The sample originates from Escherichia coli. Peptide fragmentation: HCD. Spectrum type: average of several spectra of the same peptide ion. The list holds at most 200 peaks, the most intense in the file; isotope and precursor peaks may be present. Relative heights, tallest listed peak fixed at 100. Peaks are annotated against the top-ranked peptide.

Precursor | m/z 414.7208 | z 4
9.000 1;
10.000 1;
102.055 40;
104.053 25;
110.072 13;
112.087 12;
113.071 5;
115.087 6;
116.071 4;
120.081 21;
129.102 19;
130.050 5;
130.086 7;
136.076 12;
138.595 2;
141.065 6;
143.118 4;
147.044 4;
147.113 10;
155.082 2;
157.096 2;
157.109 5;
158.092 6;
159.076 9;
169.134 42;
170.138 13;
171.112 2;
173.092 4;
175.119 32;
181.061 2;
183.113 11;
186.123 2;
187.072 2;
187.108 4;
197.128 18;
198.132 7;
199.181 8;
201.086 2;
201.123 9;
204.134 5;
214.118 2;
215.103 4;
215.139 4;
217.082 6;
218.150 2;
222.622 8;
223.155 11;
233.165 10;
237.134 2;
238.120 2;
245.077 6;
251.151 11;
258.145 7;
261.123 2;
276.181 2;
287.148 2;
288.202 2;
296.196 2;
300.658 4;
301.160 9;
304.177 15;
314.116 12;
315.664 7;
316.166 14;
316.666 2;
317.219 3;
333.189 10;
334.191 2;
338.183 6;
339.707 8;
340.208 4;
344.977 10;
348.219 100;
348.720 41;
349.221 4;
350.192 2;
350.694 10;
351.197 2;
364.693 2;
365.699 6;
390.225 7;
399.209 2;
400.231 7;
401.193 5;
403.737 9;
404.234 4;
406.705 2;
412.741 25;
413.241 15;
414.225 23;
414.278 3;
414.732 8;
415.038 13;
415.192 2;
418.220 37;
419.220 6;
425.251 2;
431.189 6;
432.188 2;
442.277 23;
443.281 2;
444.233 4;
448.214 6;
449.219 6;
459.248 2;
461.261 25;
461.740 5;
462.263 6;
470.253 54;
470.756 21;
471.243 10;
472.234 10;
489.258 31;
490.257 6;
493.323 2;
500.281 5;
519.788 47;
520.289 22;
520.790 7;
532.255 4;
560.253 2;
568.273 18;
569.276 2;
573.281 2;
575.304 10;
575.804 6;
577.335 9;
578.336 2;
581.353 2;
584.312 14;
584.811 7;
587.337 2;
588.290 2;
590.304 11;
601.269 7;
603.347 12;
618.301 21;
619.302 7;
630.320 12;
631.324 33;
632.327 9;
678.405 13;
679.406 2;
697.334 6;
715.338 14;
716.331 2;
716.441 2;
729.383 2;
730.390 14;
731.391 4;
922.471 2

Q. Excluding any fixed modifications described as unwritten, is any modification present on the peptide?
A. The answer is no.

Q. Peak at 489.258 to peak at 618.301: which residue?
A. The interval measures 129.043 and matches glutamate (E), residue mass 129.043.

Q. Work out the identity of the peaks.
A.
immonium E: 102.055
immonium R-NH3: 112.087
immonium F: 120.081
int(GL-CO): 143.118
int(PG): 155.082
y1-H2O: 157.109
y1-NH3: 158.092
int(GL): 171.112
int(AE-CO): 173.092
y1: 175.119
int(VD-CO): 187.108
int(AE): 201.086
int(VD): 215.103
int(DE-CO): 217.082
int(DE): 245.077
a2: 276.181
b2-NH3: 287.148
y2: 288.202
b2: 304.177
y6-NH3 2+: 339.707
y6-NH3 2+ isotope: 340.208
y6 2+: 348.219
y6 2+ isotope: 348.720
y6 2+ 2nd isotope: 349.221
a3: 390.225
b3-NH3: 401.193
y7-H2O 2+: 403.737
y7-H2O 2+ isotope: 404.234
y7 2+: 412.741
y7 2+ isotope: 413.241
b3: 418.220
b3 isotope: 419.220
y4-NH3: 425.251
y4: 442.277
y4 isotope: 443.281
a4: 461.261
y8-NH3 2+: 461.740
a4 isotope: 462.263
y8 2+: 470.253
y8 2+ isotope: 470.756
b4-H2O: 471.243
b4-NH3: 472.234
b4: 489.258
b4 isotope: 490.257
y9 2+: 519.788
y9 2+ isotope: 520.289
y9 2+ 2nd isotope: 520.790
y10-H2O 2+: 575.304
y10-H2O 2+ isotope: 575.804
y5-NH3: 581.353
y10 2+: 584.312
y10 2+ isotope: 584.811
a5: 590.304
b5-NH3: 601.269
b5: 618.301
b5 isotope: 619.302
y6-NH3: 678.405
y6-NH3 isotope: 679.406
y8-NH3: 922.471

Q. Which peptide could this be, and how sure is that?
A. RFNAEVDEPRPGLR
Match confidence: firm

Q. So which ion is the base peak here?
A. m/z 348.219: y6 2+, the last 6 residues (PRPGLR), charge 2+.